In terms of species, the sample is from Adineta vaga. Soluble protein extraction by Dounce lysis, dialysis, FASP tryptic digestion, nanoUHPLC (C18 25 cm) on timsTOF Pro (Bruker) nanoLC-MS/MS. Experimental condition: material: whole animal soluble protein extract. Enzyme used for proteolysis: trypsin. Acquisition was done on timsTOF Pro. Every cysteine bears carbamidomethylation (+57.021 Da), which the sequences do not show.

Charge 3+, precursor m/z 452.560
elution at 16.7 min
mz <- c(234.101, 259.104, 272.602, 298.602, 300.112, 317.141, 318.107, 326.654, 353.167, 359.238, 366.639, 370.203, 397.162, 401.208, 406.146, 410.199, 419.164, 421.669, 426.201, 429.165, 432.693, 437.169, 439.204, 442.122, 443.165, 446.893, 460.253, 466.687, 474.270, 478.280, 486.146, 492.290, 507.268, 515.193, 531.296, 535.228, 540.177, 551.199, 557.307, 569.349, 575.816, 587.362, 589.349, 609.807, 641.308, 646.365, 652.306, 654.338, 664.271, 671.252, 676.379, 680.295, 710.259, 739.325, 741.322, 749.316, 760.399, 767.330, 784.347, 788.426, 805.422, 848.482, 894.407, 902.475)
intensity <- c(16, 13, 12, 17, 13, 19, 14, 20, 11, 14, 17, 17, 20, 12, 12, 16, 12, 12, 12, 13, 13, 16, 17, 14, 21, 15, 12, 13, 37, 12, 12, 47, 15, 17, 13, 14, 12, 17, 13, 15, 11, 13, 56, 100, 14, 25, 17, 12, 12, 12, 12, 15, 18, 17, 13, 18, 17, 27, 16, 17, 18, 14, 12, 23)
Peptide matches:
* HCRPESPGFLR (prob. 99%)
Calculated monoisotopic mass: 1354.6564 Da; Bonds covered: 6 of 10; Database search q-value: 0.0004; Precursor neutral mass: 1354.658 Da; Stretches of unproven order: C2-R3, G8-R11
Annotation:
609.807 y10++
589.349 y5
492.290 y4
767.330 b6
902.475 y8
749.316 b6-H2O
805.422 y7
437.169 b3-NH3
680.295 b5
432.693 b7++
676.379 y6
426.201 a3